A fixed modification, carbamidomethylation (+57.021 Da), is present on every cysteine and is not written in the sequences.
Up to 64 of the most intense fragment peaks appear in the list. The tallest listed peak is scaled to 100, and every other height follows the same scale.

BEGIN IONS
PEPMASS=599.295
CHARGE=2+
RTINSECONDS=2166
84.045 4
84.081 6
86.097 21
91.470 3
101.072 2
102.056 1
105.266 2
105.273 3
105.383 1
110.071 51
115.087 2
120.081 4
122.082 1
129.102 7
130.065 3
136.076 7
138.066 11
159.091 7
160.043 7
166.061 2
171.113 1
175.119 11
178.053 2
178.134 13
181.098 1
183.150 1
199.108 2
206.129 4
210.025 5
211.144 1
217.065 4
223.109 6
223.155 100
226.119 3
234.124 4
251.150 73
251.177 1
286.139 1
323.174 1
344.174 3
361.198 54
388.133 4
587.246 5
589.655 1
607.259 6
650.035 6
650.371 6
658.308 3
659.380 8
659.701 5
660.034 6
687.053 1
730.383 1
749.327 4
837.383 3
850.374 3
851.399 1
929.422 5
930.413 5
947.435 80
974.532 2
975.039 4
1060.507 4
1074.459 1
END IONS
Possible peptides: {"HLPTSWDWR": "99%"}
PTMs: none; Elemental formula: C56H76N16O14; Monoisotopic mass: 1196.5727 Da; Matched intensity: 73%; Bond coverage: 6 of 8; From protein: Dipeptidyl peptidase 1 (CTSC, P53634); Residues: 230-238; Taxon: Homo sapiens; Neutral mass: 1196.575 Da; Cleavage: one end was not made by the enzyme; Residues the ladder does not order: S5-D7
Assigned peaks: 86.097 = imm. L/I, 110.071 = imm. H, 159.091 = imm. W, 171.113 = internal PT-CO, 175.119 = y1, 181.098 = internal PT-H2O, 183.150 = internal LP-CO, 199.108 = internal PT, 211.144 = internal LP, 223.155 = a2, 251.150 = b2, 286.139 = internal PTS, 344.174 = y2-NH3, 361.198 = y2, 587.246 = internal PTSWD, 749.327 = y5, 837.383 = b7, 850.374 = y6, 929.422 = y7-H2O, 930.413 = y7-NH3, 947.435 = y7, 1060.507 = y8

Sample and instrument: Sample organism: Homo sapiens. The sample: material: urine; time: within 72 hours of birth; extract: MStern Blotting tryptic digest. The protease used was trypsin. The instrument was Q Exactive, and the fragmentation method was HCD.